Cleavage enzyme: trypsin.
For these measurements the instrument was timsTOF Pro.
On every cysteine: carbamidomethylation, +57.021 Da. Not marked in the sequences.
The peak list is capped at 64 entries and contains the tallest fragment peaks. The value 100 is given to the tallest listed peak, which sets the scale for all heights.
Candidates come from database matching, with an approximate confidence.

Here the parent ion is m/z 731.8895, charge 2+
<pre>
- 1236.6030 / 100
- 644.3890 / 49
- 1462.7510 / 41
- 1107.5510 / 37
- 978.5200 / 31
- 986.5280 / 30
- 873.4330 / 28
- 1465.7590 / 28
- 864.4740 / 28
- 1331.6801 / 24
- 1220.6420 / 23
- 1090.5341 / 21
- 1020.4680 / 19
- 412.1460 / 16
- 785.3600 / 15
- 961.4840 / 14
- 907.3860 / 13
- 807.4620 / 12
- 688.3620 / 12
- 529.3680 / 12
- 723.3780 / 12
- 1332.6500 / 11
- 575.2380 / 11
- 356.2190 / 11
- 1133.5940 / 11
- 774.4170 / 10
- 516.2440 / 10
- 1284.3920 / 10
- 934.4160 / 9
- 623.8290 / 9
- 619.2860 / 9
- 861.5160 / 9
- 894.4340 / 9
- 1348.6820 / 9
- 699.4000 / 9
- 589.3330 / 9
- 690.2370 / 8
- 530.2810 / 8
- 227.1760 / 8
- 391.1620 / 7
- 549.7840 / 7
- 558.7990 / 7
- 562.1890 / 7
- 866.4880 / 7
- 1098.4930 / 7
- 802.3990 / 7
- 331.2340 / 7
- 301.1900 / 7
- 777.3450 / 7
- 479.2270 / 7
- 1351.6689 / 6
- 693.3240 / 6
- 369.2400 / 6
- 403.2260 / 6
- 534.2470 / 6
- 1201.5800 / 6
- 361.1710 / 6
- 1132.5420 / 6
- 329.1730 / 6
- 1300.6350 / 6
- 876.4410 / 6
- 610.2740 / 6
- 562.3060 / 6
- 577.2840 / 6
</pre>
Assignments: y3+ at 331.2340, y5+ at 529.3680, y6+ at 644.3890, y7+ at 807.4620, y8+ at 864.4740, y9+ at 978.5200, y10+ at 1107.5510, y11+ at 1236.6030, b2+ at 227.1760, b3+ at 356.2190, b8+ at 934.4160, b10+ at 1132.5420, y9-NH3+ at 961.4840, y10-NH3+ at 1090.5341, y12-H2O+ at 1331.6801, y12-NH3+ at 1332.6500, parent-NH3++ at 723.3780
Possible sequences:
- IIEENGYDVVLAK: 99%
Molecular formula: C66H107N15O22
Calculated mass: 1461.7715 Da
Precursor error: -4.8 ppm
Bond coverage: 8 of 12
Observed mass: 1461.764 Da
Residues the ladder does not order: L11-K13